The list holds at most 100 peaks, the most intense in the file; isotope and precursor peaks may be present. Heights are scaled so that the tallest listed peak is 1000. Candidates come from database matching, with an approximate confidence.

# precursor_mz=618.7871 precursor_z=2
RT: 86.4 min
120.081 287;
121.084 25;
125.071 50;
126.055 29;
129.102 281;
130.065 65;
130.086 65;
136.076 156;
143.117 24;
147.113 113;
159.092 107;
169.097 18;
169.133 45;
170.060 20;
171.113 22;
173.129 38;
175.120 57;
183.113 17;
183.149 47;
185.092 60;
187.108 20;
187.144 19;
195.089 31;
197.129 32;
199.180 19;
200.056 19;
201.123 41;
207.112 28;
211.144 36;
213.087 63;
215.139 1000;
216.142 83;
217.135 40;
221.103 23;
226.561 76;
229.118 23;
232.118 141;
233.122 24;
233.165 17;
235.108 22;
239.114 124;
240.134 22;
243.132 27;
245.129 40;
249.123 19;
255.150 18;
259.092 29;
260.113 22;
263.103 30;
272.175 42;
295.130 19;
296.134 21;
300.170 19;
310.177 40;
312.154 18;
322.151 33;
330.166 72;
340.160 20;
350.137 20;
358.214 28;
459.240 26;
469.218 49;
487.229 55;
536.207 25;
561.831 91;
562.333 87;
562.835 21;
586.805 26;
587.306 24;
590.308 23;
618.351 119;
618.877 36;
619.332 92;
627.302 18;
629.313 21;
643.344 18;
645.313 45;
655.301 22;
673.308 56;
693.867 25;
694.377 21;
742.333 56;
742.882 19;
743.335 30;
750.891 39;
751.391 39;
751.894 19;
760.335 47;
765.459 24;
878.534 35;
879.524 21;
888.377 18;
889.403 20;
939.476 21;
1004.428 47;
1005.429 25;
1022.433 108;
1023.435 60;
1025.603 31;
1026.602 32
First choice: HTTFWSFDPV
Probability correct: 99%
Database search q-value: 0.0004
Source protein: ABC-type sugar transport system, periplasmic component (Ferpe_0448, H9UAP5)
Residues: 193-202
Neutral mass: 1235.560 Da
Termini: one end was not made by the enzyme
What each peak is: 215.139 y2, 120.081 immonium F, 239.114 b2, 1022.433 b8, 159.092 immonium W, 216.142 y2 13C, 330.166 y3, 213.087 int DP, 185.092 int DP-CO, 1023.435 b8 13C, 673.308 b5, 742.333 b6-H2O, 487.229 b4, 469.218 b4-H2O, 1004.428 b8-H2O, 760.335 b6, 645.313 a5, 322.151 b3-H2O, 197.129 y2-H2O, 263.103 int FD, 743.335 b6-H2O 13C, 207.112 int SF-CO, 1005.429 b8-H2O 13C, 121.084 immonium F 13C, 221.103 b2-H2O, 235.108 int SF, 655.301 b5-H2O, 350.137 int SFD, 340.160 b3, 889.403 b7-H2O, 249.123 int TF, 312.154 y3-H2O

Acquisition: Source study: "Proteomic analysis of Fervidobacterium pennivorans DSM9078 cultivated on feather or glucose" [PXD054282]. Organism(s): Fervidobacterium pennivorans DSM 9078. The sample: strain: DSM 9078; genome: CP003260. Proteolysis: trypsin. Acquired on Orbitrap Exploris 480.